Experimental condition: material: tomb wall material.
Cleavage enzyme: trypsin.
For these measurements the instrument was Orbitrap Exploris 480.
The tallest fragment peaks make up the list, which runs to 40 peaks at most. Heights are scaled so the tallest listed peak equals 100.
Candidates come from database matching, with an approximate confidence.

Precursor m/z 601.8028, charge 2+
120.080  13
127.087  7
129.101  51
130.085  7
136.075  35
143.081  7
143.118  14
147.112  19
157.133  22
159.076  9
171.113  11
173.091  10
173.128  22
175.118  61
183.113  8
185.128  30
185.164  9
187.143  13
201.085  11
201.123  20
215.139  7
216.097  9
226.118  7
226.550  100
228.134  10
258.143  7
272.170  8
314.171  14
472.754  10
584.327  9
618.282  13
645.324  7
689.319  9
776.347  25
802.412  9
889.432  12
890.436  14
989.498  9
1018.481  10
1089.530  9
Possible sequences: {"LAELSAAAGEDR": 0.65, "LAELASAAGEDR": 0.35}
More than one sequence is compatible with the scan.
Fragment matches under the best match:
120.080  13 ?
127.087  7 ?
129.101  51 ?
130.085  7 ?
136.075  35 ?
143.081  7 ?
143.118  14 ?
147.112  19 ?
157.133  22 a2
159.076  9 ?
171.113  11 ?
173.091  10 ?
173.128  22 ?
175.118  61 y1
183.113  8 ?
185.128  30 b2
185.164  9 ?
187.143  13 ?
201.085  11 ?
201.123  20 ?
215.139  7 ?
216.097  9 ?
226.118  7 ?
226.550  100 ?
228.134  10 ?
258.143  7 ?
272.170  8 ?
314.171  14 b3
472.754  10 ?
584.327  9 ?
618.282  13 y6
645.324  7 ?
689.319  9 y7
776.347  25 y8
802.412  9 ?
889.432  12 y9
890.436  14 y9 iso1
989.498  9 ?
1018.481  10 y10
1089.530  9 y11